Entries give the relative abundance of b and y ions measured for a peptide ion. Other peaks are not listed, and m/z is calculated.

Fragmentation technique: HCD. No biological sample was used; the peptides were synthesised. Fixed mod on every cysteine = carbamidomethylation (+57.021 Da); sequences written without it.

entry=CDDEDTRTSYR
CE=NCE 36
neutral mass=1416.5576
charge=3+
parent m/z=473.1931
ProductMz | RelativeIntensity | Annotation
175.1190 | 1300 | y1
276.0649 | 400 | b2
338.1823 | 400 | y2
341.6852 | 400 | y5(2+)
391.0918 | 400 | b3
392.2090 | 10000 | y6(2+)
425.2143 | 600 | y3
449.7225 | 1200 | y7(2+)
514.2438 | 1899 | y8(2+)
526.2620 | 1500 | y4
571.7573 | 2500 | y9(2+)
629.2708 | 1899 | y10(2+)

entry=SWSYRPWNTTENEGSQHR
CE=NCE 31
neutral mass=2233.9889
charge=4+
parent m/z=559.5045
ProductMz | RelativeIntensity | Annotation
156.5926 | 303 | y2(2+)
175.1190 | 2727 | y1
264.1379 | 303 | y4(2+)
274.1186 | 7271 | b2
292.6486 | 1515 | y5(2+)
312.1779 | 1818 | y2
361.1506 | 303 | b3
414.1914 | 1818 | y7(2+)
440.2365 | 1212 | y3
478.7127 | 909 | y8(2+)
527.2685 | 2424 | y4
529.2365 | 1818 | y9(2+)
579.7603 | 606 | y10(2+)
584.2899 | 10000 | y5
625.6224 | 909 | y15(3+)
654.6331 | 4243 | y16(3+)
680.3151 | 303 | b5
713.3325 | 3635 | y6
827.3754 | 6362 | y7
856.3984 | 606 | y14(2+)
956.4180 | 3635 | y8
1057.4657 | 1212 | y9
1158.5134 | 303 | y10

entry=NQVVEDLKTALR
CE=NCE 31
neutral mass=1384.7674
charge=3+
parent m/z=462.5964
ProductMz | RelativeIntensity | Annotation
175.1190 | 900 | y1
243.1088 | 2600 | b2
288.2030 | 300 | y2
294.6950 | 700 | y5(2+)
342.1772 | 700 | b3
351.2371 | 2800 | y6(2+)
359.2401 | 800 | y3
408.7505 | 1600 | y7(2+)
441.2456 | 100 | b4
460.2878 | 4399 | y4
473.2718 | 4199 | y8(2+)
522.8060 | 10000 | y9(2+)
572.3402 | 4800 | y10(2+)
588.3828 | 1700 | y5
636.3695 | 100 | y11(2+)
701.4669 | 800 | y6
816.4938 | 1000 | y7
945.5364 | 1500 | y8
1044.6047 | 200 | y9